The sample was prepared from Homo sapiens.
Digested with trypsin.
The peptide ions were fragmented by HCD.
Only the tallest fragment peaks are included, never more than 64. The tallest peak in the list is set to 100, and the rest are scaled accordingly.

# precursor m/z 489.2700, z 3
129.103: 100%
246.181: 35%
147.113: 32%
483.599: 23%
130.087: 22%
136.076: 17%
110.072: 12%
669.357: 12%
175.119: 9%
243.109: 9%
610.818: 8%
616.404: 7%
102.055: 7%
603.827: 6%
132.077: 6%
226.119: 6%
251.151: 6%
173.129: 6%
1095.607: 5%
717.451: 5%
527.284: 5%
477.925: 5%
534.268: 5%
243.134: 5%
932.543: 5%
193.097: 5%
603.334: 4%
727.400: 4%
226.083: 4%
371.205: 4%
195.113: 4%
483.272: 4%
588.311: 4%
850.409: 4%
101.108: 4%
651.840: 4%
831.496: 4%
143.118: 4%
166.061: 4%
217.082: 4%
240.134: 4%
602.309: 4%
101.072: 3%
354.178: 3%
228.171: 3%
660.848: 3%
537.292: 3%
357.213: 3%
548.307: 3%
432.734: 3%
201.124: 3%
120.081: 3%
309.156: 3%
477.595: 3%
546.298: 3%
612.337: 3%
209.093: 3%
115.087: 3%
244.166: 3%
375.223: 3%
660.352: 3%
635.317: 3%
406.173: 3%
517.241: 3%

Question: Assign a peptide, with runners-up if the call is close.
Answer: KNQYTNTKLEVK, 0.99

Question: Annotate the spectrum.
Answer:
mz,ion
129.103,y1-H2O
246.181,y2
147.113,y1
483.599,parent-NH3(3+)
130.087,y1-NH3
136.076,Imm-Y
669.357,y11(2+)
243.109,int(NQ)
610.818,b10(2+)
616.404,y5
102.055,Imm-E
603.827,y10-NH3(2+)
226.119,b2-NH3
1095.607,y9
717.451,y6
534.268,b4
243.134,int(LE)
932.543,y8
603.334,y10-H2O(2+)
371.205,b3
483.272,parent-H2O(3+)
850.409,b7
101.108,a1
651.840,b11-NH3(2+)
831.496,y7
602.309,b10-NH3(2+)
101.072,Imm-Q
354.178,b3-NH3
228.171,y2-H2O
660.848,y11-NH3(2+)
537.292,b9-H2O(2+)
357.213,y3-H2O
548.307,y9(2+)
309.156,b5-H2O(2+)
546.298,b9(2+)
612.337,y10(2+)
375.223,y3
660.352,b11(2+)
635.317,b5
406.173,int(NQY)
517.241,b4-NH3

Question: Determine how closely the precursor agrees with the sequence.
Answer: The error is -3.7 ppm relative to the theoretical m/z of 489.2718.

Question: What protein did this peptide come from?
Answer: RNA-binding protein 27 (RBM27, Q9P2N5), residues 594 to 605.

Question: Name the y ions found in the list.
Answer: y1, y2, y3, y5, y6, y7, y8, y9, y10 and y11.